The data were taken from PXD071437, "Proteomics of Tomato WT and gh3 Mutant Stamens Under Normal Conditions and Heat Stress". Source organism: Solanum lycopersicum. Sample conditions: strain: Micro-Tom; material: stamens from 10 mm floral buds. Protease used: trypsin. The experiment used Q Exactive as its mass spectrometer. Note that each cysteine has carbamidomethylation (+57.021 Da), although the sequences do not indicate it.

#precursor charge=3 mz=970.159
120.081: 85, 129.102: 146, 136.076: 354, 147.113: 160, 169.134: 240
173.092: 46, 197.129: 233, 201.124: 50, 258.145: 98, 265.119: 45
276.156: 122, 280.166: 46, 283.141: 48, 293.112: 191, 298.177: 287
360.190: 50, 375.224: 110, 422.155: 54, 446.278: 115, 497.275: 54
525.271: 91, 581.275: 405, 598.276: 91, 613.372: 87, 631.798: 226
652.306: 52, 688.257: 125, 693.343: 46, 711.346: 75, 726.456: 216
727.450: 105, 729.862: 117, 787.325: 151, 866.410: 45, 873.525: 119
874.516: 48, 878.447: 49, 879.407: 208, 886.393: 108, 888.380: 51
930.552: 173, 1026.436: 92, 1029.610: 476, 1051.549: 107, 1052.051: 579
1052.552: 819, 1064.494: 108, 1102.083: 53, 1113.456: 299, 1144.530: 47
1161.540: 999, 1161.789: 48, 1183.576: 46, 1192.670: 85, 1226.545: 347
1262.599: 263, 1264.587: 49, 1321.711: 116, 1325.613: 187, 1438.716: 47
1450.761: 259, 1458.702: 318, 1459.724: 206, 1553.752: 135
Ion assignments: 120.081 -> F immonium, 129.102 -> y1-H2O, 136.076 -> Y immonium, 147.113 -> y1, 169.134 -> int(PV-CO), 173.092 -> int(TA), 197.129 -> int(PV), 201.124 -> int(VT), 258.145 -> y2-H2O, 265.119 -> int(YE-CO), 276.156 -> y2, 283.141 -> int(PGQ), 293.112 -> int(YE), 298.177 -> b6-H2O++, 360.190 -> y6++, 375.224 -> y3, 422.155 -> int(YEE), 581.275 -> y10++, 613.372 -> b6, 631.798 -> y11++, 688.257 -> int(PGQCNM), 726.456 -> b7, 729.862 -> y13++, 873.525 -> b8, 879.407 -> y7, 930.552 -> b9, 1029.610 -> b10, 1064.494 -> y9, 1144.530 -> y10-NH3, 1161.540 -> y10, 1192.670 -> b11, 1262.599 -> y11, 1321.711 -> b12, 1450.761 -> b13, 1458.702 -> y13
Potential peptides:
#1 KTAQALIFGVYEEPVTPGQCNMVVEK: 0.99
Theoretical neutral mass: 2907.4511 Da
Share of listed intensity explained: 62%
Backbone bonds with an ion: 16 of 25
Taxon: Solanum lycopersicum
Precursor neutral mass: 2907.455 Da